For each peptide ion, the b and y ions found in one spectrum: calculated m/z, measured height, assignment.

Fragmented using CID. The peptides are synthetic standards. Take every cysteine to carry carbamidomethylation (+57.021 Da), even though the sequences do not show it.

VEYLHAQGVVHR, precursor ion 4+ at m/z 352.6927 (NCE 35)
567.34 (2) <y5>, 508.79 (3) <y9++>, 452.25 (7) <y8++>, 449.72 (2) <b8++>, 436.90 (10) <y11+++>, 411.88 (2) <b11+++>,
411.25 (9) <y3>, 393.88 (100) <y10+++>, 383.72 (5) <y7++>, 339.53 (5) <y9+++>, 321.67 (1) <b5++>, 312.18 (4) <y2>,
301.84 (6) <y8+++>, 284.17 (1) <y5++>, 229.12 (9) <b2>, 206.13 (2) <y3++>

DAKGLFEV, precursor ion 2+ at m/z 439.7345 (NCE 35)
761.38 (100) <b7>, 692.40 (13) <y6>, 632.34 (30) <b6>, 564.30 (5) <y5>, 485.27 (27) <b5>, 394.20 (22) <y3>,
382.22 (13) <y7++>, 381.20 (31) <b7++>, 372.19 (4) <b4>, 316.67 (3) <b6++>, 315.17 (4) <b3>, 247.13 (8) <y2>,
187.07 (6) <b2>

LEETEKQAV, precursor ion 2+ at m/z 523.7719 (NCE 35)
933.45 (5) <y8>, 929.46 (42) <b8>, 858.42 (35) <b7>, 804.41 (100) <y7>, 730.36 (10) <b6>, 675.37 (39) <y6>,
602.27 (20) <b5>, 574.32 (18) <y5>, 473.22 (12) <b4>, 467.23 (3) <y8++>, 465.23 (98) <b8++>, 445.28 (20) <y4>,
429.71 (9) <b7++>, 402.71 (3) <y7++>, 372.18 (20) <b3>, 317.18 (4) <y3>, 243.13 (64) <b2>, 189.12 (13) <y2>

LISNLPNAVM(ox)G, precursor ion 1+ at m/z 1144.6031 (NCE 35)
1069.57 (44) <b10>, 1031.52 (3) <y10>, 922.54 (24) <b9>, 823.47 (10) <b8>, 752.43 (2) <b7>, 717.36 (16) <y7>,
638.39 (2) <b6>, 604.28 (100) <y6>, 541.33 (3) <b5>, 507.22 (1) <y5>

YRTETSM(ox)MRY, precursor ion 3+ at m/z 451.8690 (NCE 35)
738.34 (12) <b6>, 703.29 (21) <y5>, 651.31 (21) <b5>, 616.26 (75) <y4>, 595.77 (12) <y9++>, 586.76 (71) <b9++>,
550.26 (21) <b4>, 517.72 (8) <y8++>, 508.71 (21) <b8++>, 469.22 (100) <y3>, 443.19 (62) <b7++>, 421.22 (12) <b3>,
402.67 (21) <y6++>, 369.67 (33) <b6++>, 352.15 (67) <y5++>, 338.18 (29) <y2>, 326.16 (17) <b5++>, 320.17 (8) <b2>,
308.63 (62) <y4++>, 182.08 (38) <y1>

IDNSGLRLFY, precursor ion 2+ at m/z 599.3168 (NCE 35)
1084.54 (8) <y9>, 1016.55 (57) <b9>, 969.52 (30) <y8>, 869.48 (70) <b8>, 855.47 (20) <y7>, 768.44 (35) <y6>,
756.40 (36) <b7>, 711.42 (17) <y5>, 542.77 (6) <y9++>, 508.78 (100) <b9++>, 487.21 (6) <b5>, 485.26 (19) <y8++>,
442.23 (12) <y3>, 435.25 (14) <b8++>, 430.19 (9) <b4>, 428.24 (1) <y7++>, 384.72 (2) <y6++>, 378.70 (1) <b7++>,
356.21 (1) <y5++>, 343.16 (7) <b3>, 329.15 (50) <y2>, 229.12 (12) <b2>, 182.08 (18) <y1>

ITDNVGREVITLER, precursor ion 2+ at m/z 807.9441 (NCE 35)
1440.77 (18) <b13>, 1311.73 (4) <b12>, 1198.64 (3) <b11>, 1097.59 (10) <b10>, 984.51 (6) <b9>, 885.44 (5) <b8>,
859.49 (9) <y7>, 756.40 (3) <b7>, 751.40 (3) <y13++>, 730.45 (10) <y6>, 700.88 (7) <y12++>, 643.36 (100) <y11++>,
631.38 (5) <y5>, 586.34 (3) <y10++>, 543.28 (2) <b5>, 536.81 (2) <y9++>, 518.29 (6) <y4>, 508.30 (1) <y8++>,
444.21 (1) <b4>, 430.25 (2) <y7++>, 417.25 (2) <y3>, 304.16 (1) <y2>

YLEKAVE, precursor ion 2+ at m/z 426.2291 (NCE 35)
704.40 (34) <b6>, 688.39 (9) <y6>, 605.33 (3) <b5>, 575.30 (100) <y5>, 534.29 (1) <b4>, 446.26 (7) <y4>,
406.20 (3) <b3>, 352.70 (4) <b6++>, 277.15 (36) <b2>, 247.13 (3) <y2>, 148.06 (13) <y1>

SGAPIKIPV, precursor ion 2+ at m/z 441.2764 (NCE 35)
667.41 (63) <b7>, 666.45 (33) <y6>, 569.40 (2) <y5>, 554.33 (3) <b6>, 456.32 (2) <y4>, 426.23 (3) <b5>,
382.74 (15) <b8++>, 369.25 (15) <y7++>, 333.73 (100) <y6++>, 328.22 (5) <y3>, 216.10 (18) <b3>, 215.14 (37) <y2>,
145.06 (4) <b2>

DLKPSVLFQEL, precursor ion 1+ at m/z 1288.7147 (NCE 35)
1173.69 (100) <y10>, 1157.62 (53) <b10>, 1060.60 (36) <y9>, 1028.58 (27) <b9>, 932.51 (94) <y8>, 900.52 (25) <b8>,
753.45 (20) <b7>, 748.42 (2) <y6>, 649.36 (3) <y5>, 640.37 (15) <b6>, 541.30 (2) <b5>, 536.27 (3) <y4>,
389.20 (2) <y3>

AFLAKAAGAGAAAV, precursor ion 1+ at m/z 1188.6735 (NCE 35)
1071.59 (100) <b13>, 1000.56 (79) <b12>, 970.57 (5) <y12>, 929.52 (50) <b11>, 858.48 (12) <b10>, 857.48 (6) <y11>,
801.46 (28) <b9>, 786.45 (8) <y10>, 730.42 (10) <b8>, 673.40 (26) <b7>, 658.35 (2) <y9>, 602.37 (18) <b6>,
531.33 (5) <b5>, 403.23 (4) <b4>

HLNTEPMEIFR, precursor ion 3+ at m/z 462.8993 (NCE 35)
952.42 (1) <b8>, 823.38 (2) <b7>, 792.41 (29) <y6>, 695.35 (3) <y5>, 692.34 (2) <b6>, 595.28 (65) <b5>,
564.31 (15) <y4>, 533.26 (5) <b9++>, 476.71 (5) <b8++>, 466.24 (1) <b4>, 435.27 (9) <y3>, 412.19 (6) <b7++>,
396.71 (100) <y6++>, 365.19 (2) <b3>, 346.67 (16) <b6++>, 322.19 (5) <y2>, 298.15 (11) <b5++>, 282.66 (2) <y4++>,
251.15 (1) <b2>, 233.62 (2) <b4++>, 175.12 (1) <y1>

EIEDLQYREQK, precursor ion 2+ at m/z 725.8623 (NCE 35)
1304.61 (59) <b10>, 1208.59 (31) <y9>, 1176.55 (79) <b9>, 1079.55 (47) <y8>, 1047.51 (25) <b8>, 964.52 (100) <y7>,
891.41 (6) <b7>, 851.44 (92) <y6>, 661.34 (68) <y10++>, 652.81 (8) <b10++>, 604.80 (67) <y9++>, 600.29 (18) <b5>,
588.78 (5) <b9++>, 560.32 (66) <y4>, 540.28 (73) <y8++>, 524.26 (3) <b8++>, 487.20 (25) <b4>, 482.76 (75) <y7++>,
426.22 (5) <y6++>, 404.21 (11) <y3>, 372.18 (3) <b3>, 275.17 (17) <y2>, 243.13 (11) <b2>